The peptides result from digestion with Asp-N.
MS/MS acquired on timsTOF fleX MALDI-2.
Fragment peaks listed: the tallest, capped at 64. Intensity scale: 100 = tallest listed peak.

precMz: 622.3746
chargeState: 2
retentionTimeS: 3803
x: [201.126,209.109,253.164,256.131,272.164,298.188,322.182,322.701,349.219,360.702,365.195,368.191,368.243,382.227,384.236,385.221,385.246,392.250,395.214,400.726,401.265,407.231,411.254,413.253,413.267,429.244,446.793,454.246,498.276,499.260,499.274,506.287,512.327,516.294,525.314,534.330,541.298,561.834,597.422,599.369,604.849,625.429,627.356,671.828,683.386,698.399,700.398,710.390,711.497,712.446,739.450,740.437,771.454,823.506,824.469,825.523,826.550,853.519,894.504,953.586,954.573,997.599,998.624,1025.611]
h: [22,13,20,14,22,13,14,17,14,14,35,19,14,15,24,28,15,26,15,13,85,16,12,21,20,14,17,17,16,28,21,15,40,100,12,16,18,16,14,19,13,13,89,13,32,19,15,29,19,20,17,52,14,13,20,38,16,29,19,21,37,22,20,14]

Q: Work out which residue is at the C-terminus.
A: The residue is valine (V).

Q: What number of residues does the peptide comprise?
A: Its length is 11 residues.

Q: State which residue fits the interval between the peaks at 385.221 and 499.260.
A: Gap 114.039: asparagine (N), residue mass 114.043.

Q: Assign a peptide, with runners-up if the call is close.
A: {"DLRNKILTATV": 0.99}

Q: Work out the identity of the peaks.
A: a2 = 201.126 | y3-H2O = 272.164 | b3-NH3 = 368.191 | internal-LRN = 384.236 | b3 = 385.221 | b4 = 499.260 | internal-LRNK = 512.327 | y6-H2O = 599.369 | b5 = 627.356 | a6 = 712.446 | b6 = 740.437 | a7 = 825.523 | b7 = 853.519 | b8 = 954.573 | y9-H2O = 997.599 | b9 = 1025.611

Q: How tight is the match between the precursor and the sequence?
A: We calculate m/z 622.3721, so the error is +4.1 ppm.